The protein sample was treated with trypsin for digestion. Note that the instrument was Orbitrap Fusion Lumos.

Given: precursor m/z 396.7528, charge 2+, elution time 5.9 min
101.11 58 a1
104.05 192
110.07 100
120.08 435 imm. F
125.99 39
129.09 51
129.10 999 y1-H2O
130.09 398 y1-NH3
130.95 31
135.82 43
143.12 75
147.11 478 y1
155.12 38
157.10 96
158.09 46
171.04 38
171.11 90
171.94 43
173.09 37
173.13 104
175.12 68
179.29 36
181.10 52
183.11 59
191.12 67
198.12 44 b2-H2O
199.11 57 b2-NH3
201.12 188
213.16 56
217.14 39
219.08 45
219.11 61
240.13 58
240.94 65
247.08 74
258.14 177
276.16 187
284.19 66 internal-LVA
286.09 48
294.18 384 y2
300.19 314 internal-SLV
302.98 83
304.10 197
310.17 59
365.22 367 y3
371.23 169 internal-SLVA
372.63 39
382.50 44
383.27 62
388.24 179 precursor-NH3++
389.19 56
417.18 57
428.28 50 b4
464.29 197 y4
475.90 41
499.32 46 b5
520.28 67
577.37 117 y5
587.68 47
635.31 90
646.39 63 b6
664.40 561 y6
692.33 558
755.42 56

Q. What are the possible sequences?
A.
1. KSLVAFK, 0.99

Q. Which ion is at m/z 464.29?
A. The identity of the m/z 464.29 peak is y4: the last 4 residues (VAFK), charge 1+.

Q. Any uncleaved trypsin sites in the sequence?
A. missed=1; after K1.

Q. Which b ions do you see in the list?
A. b4, b5 and b6.